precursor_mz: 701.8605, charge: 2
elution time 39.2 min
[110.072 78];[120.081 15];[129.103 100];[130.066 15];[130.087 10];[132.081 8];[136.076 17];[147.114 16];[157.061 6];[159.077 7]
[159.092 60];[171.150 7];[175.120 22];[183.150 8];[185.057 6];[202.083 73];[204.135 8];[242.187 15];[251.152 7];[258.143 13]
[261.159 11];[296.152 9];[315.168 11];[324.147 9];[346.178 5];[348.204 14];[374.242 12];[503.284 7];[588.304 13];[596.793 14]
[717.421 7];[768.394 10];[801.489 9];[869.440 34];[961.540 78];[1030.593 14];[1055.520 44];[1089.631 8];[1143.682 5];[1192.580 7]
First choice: PLHWTSLEYTR
Confidence: very strong, 99%
Modifications: none
Chemical formula: C65H95N17O18
Error: +1.7 ppm
Share of listed intensity explained: 38%
Neutral mass: 1401.706 Da
Termini: one end was not made by the enzyme
Peak assignments: 175.120 y_1 +R, 768.394 y_6, 869.440 y_7 +T, 1055.520 y_8 +W, 1192.580 y_9 +H, 596.793 y_9++, 348.204 b_3 +PLH, 183.150 a_2, 110.072 imm(H), 136.076 imm(Y), 159.092 imm(W)

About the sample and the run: The sample was digested using trypsin. Acquired with HCD fragmentation.